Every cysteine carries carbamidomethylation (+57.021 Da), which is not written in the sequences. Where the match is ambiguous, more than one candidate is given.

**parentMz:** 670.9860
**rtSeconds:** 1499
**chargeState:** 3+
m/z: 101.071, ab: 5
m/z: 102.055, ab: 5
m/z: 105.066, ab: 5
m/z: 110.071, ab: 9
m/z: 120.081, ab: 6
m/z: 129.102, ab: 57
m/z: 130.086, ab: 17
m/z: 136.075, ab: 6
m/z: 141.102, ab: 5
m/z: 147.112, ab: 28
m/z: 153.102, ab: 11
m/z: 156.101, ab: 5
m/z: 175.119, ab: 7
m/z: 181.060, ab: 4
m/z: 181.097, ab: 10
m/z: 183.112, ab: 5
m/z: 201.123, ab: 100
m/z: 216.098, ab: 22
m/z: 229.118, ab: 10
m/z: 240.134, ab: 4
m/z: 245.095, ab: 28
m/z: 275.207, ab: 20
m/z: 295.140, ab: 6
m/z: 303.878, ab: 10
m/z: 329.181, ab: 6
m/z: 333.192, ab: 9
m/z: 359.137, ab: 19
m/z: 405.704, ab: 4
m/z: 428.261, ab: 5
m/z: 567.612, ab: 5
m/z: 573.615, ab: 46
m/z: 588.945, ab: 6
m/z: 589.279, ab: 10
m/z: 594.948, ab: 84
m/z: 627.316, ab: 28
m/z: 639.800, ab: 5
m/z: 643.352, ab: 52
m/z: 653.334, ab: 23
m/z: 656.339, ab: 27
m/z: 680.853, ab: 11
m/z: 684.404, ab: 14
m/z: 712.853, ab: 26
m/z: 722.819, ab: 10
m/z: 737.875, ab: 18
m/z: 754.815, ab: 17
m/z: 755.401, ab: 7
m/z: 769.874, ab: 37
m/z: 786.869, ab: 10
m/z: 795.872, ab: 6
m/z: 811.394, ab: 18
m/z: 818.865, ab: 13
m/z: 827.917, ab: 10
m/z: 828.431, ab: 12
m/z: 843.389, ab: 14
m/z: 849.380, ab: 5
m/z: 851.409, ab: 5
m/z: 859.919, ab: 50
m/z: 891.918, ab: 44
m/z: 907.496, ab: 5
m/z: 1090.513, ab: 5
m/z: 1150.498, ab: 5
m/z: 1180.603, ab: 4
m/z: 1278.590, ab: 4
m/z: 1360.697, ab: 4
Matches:
- DIPM(+15.99)NPM(+15.99)CIYRSPEKK (prob. 99%)
Mods: oxidation on M4 and oxidation on M7
Theoretical neutral mass: 2009.9373 Da
Mass error: -0.6 ppm
Share of listed intensity explained: 54%
Bonds covered: 8 of 15
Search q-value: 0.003
Protein match: Antithrombin-III (SERPINC1, P01008)
Protein positions: 46-61
Organism: Homo sapiens
Order not fixed by the main ion series: D1-I2, P6-M7, C8-I9, Y10-E14
Peak assignments:
- 201.123: a2
- 594.948: y14³⁺
- 129.102: y1-H2O
- 859.919: y14-CH4SO²⁺
- 891.918: y14²⁺
- 769.874: y12²⁺
- 147.112: y1
- 712.853: y11²⁺
- 275.207: y2
- 359.137: int PM(+15.99)N
- 737.875: y12-CH4SO²⁺
- 811.394: y13-CH4SO²⁺
- 130.086: y1-NH3
- 843.389: y13²⁺
- 680.853: y11-CH4SO²⁺
- 229.118: b2
- 136.075: imm(Y)
- 907.496: y7
- 102.055: imm(E)
- 1360.697: y11-CH4SO
- 1180.603: y9

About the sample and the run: Derived from Homo sapiens. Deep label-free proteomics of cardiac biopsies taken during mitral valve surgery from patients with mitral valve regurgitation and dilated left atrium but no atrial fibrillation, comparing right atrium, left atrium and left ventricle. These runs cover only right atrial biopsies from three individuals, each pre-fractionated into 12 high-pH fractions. Recorded for this sample: material: right atrium biopsy; clinical group: mitral valve regurgitation; fraction: 9. Digestion of the proteins employed trypsin. The mass spectrometer used was Q Exactive, with HCD as the fragmentation method.